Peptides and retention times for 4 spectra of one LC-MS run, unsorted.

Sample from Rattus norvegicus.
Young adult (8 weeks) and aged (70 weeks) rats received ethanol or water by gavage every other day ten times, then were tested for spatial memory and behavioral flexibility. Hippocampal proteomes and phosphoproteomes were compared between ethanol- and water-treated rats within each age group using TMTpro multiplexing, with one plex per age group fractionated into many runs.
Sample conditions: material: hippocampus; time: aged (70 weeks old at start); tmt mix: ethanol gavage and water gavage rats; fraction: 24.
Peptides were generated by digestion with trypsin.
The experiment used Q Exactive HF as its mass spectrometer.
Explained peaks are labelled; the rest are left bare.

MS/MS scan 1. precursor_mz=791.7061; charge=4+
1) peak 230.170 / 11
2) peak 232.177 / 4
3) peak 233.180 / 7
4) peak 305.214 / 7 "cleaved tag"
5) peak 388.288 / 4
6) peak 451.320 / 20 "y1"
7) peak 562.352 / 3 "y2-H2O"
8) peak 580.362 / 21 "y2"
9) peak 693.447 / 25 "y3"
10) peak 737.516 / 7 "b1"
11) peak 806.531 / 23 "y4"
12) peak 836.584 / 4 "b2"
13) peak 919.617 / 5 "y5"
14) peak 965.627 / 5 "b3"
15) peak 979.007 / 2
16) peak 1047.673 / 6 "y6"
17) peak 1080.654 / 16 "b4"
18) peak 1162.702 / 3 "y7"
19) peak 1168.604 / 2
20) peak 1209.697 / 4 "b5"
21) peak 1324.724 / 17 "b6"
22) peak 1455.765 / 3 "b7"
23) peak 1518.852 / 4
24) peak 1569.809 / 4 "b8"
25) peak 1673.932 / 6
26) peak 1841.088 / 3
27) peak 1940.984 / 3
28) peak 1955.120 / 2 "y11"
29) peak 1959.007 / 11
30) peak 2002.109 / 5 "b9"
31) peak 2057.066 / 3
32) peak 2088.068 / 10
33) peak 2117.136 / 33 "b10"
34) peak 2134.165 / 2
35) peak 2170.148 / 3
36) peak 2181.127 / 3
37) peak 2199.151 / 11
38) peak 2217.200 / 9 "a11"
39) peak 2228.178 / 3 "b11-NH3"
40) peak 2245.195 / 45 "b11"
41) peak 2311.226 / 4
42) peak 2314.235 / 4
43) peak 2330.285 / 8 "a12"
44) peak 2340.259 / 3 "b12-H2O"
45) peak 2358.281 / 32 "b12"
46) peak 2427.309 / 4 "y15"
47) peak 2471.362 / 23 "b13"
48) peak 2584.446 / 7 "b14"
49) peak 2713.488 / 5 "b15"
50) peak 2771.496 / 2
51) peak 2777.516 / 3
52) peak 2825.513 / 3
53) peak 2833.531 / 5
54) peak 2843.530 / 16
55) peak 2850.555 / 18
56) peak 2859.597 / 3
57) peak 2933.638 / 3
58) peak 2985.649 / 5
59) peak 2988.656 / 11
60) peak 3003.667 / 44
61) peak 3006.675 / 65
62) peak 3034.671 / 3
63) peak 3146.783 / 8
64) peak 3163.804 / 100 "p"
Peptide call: (+304.21)-K(+304.21)VEN(+0.98)EDMNK(+304.21)DQILLEK(+304.21), probability 99%
Eluted at 61.5 min

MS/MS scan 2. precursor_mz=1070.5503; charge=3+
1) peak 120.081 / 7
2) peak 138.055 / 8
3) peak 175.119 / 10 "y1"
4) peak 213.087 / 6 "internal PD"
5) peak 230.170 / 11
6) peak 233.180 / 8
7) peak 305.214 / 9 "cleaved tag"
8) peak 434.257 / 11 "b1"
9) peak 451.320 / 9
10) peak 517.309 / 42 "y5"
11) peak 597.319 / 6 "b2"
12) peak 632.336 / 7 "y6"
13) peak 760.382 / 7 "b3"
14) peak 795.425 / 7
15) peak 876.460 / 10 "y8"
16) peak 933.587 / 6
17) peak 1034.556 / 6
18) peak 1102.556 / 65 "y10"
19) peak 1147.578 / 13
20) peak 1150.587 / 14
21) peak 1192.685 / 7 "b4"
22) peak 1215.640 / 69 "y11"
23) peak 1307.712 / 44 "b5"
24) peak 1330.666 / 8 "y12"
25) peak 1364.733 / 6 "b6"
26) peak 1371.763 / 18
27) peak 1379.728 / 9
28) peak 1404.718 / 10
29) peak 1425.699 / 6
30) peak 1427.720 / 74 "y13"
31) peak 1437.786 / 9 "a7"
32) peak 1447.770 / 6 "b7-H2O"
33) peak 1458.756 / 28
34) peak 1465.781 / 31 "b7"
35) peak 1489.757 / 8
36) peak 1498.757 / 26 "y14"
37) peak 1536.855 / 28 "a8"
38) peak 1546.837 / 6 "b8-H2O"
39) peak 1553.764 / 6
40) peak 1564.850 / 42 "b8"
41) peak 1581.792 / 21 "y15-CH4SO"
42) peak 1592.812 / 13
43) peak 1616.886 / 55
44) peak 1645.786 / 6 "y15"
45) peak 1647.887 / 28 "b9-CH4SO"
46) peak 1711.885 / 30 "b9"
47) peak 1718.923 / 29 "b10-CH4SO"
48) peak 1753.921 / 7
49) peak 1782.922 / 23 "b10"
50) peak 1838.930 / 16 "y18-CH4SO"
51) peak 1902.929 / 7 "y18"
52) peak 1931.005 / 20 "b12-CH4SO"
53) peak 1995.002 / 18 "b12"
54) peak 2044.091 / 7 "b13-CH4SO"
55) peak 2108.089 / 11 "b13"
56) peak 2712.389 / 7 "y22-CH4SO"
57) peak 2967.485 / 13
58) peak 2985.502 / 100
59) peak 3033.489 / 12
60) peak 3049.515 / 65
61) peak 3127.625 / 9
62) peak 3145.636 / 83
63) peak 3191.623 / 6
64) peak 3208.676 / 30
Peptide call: (+304.21)-EYYK(+304.21)N(+0.98)GTVM(+15.99)APDLPEMLDLAGTR, probability 99%
Eluted at 86.9 min

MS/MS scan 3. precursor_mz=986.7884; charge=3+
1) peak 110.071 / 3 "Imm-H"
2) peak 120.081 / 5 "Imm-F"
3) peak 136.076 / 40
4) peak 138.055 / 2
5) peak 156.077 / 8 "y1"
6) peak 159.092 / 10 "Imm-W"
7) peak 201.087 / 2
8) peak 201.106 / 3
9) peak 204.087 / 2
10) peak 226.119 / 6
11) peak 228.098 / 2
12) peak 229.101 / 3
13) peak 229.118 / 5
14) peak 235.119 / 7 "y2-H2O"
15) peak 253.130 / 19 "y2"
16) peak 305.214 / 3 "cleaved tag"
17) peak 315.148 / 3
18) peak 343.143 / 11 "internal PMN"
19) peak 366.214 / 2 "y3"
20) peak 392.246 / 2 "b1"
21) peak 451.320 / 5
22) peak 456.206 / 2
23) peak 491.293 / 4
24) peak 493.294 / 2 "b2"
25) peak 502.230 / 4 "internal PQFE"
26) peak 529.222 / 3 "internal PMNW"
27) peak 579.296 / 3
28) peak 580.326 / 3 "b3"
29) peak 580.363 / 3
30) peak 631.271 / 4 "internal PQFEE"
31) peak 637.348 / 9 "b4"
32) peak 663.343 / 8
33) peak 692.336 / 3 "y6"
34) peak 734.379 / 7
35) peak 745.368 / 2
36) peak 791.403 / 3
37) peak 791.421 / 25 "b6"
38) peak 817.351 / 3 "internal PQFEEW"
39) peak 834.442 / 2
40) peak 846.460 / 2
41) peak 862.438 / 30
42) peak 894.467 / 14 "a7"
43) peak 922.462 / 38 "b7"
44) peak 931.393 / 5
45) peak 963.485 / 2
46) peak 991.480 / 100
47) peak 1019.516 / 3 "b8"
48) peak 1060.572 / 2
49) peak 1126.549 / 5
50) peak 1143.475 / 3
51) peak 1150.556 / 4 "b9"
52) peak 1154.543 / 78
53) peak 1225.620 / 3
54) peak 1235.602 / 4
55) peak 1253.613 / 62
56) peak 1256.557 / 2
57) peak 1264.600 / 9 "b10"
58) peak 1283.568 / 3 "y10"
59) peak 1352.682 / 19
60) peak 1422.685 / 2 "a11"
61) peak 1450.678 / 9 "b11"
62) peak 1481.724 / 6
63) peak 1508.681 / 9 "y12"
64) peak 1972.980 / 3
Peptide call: (+304.21)-STSGPGMPMNWPQFEEWNPDLPH, probability 99%
Eluted at 96.1 min

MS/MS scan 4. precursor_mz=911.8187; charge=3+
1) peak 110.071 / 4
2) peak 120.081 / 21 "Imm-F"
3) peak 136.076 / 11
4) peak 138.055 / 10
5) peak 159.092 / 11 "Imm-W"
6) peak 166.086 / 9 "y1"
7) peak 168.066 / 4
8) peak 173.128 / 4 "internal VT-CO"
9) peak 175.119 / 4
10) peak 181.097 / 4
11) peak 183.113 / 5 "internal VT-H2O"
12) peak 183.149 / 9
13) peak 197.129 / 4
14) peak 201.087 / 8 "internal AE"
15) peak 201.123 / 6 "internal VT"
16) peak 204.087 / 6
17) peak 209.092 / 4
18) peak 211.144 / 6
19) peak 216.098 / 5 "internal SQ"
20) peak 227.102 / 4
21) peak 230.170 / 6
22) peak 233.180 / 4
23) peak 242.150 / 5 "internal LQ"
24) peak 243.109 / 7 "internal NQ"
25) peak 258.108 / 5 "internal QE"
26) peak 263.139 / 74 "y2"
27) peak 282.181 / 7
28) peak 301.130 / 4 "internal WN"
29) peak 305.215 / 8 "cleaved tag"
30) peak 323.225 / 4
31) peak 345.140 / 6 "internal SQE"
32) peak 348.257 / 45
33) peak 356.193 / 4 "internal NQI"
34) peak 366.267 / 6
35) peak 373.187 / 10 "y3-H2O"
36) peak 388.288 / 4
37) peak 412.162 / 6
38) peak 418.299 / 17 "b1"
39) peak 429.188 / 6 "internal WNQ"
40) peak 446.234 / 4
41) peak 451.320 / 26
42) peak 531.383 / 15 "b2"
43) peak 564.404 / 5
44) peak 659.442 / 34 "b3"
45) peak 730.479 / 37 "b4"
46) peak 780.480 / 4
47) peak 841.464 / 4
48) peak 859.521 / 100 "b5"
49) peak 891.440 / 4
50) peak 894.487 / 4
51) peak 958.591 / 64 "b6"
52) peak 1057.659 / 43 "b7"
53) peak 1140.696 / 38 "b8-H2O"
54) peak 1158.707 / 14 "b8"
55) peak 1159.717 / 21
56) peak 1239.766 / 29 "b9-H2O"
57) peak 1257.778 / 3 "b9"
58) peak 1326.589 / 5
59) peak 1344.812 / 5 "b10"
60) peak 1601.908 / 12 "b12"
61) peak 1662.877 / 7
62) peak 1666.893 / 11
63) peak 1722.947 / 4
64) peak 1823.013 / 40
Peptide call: (+304.21)-ILQAEVVTVSQEAEWNQIQPF, probability 99%
Eluted at 105.9 min